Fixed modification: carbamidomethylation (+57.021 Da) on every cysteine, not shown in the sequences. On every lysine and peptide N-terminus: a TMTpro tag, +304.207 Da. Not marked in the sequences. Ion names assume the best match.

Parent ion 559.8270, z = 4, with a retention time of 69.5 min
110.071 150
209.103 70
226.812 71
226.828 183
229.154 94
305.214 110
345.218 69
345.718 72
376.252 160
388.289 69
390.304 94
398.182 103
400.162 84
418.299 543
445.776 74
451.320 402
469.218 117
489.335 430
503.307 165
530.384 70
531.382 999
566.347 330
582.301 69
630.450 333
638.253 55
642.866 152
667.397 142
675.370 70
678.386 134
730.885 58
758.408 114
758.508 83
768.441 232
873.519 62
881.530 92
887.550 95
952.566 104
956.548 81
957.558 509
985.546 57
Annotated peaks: 451.320 y1 | 566.347 y2 | 667.397 y3 | 768.441 y4 | 881.530 y5 | 952.566 y6 | 675.370 y9^2 | 418.299 b1 | 531.382 b2 | 630.450 b3 | 758.508 b4 | 887.550 b5 | 642.866 b8^2 | 678.386 b9^2 | 730.885 y10-H2O^2 | 390.304 a1 | 209.103 int. HA | 398.182 int. PYH | 469.218 int. PYHA | 582.301 int. PYHAI | 110.071 Imm-H | 305.214 whole tag
Suggested sequence: LLVQEPYHAITTDK 99%
Modified residues: only the fixed ones
Elemental formula: C90[13C]14H168N20[15N]4O29
Precursor mass error: +1.3 ppm
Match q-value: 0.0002
Precursor neutral mass: 2235.279 Da

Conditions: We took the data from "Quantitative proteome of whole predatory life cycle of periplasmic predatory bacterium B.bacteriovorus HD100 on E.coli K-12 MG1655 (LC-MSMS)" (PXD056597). Organism of origin: Bdellovibrio bacteriovorus HD100. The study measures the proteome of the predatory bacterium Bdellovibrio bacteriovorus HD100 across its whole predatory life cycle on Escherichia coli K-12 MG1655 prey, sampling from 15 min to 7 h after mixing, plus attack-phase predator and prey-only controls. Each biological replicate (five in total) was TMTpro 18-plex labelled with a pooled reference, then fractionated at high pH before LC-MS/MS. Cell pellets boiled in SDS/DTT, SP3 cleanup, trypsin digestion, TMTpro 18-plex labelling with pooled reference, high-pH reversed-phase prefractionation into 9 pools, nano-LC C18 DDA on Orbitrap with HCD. The sample: strain: HD100 and K-12 MG1655; material: cell pellet; genotype: wild type; medium: Ca/HEPES buffer. Proteins were cut into peptides with trypsin. MS/MS acquired on Orbitrap Fusion Lumos.